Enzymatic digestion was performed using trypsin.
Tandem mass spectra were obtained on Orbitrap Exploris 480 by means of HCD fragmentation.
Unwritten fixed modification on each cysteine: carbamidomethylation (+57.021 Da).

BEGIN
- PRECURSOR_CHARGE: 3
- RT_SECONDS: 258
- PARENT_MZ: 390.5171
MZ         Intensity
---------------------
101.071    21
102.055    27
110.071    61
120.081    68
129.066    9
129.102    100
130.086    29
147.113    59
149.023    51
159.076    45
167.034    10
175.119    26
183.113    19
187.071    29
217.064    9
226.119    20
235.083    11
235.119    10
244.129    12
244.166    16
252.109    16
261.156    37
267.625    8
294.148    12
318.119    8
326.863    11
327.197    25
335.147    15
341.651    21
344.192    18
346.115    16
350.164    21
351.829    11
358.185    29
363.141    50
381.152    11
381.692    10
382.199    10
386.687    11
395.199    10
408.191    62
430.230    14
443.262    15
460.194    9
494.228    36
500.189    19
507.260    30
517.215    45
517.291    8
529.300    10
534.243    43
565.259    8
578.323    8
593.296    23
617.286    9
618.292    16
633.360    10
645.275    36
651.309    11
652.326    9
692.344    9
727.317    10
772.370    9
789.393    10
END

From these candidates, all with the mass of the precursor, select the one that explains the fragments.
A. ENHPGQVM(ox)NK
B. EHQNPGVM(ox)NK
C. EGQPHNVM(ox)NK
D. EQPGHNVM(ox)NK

Option: A; peptide: ENHPGQVM(ox)NK. Matching the b and y ions to the spectrum gives 8 for A, 4 for B, 5 for C and 4 for D.

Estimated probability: 0.99
Labelled peaks:
- 129.102: y_1-H2O+
- 408.191: y_3+
- 110.071: imm. H
- 147.113: y_1+
- 363.141: b_3-H2O+
- 517.215: b_5-H2O+
- 261.156: y_2+
- 645.275: b_6-H2O+
- 507.260: y_4+
- 130.086: y_1-NH3+
- 102.055: a_1+
- 101.071: imm. Q
- 344.192: y_3-CH4SO+
- 618.292: y_5-NH3+
- 443.262: y_4-CH4SO+
- 244.129: y_2-NH3+
- 381.152: b_3+
- 386.687: y_7-NH3++
- 395.199: y_7++
- 789.393: y_7+
- 460.194: b_4-H2O+
- 772.370: y_7-NH3+
- 692.344: y_6+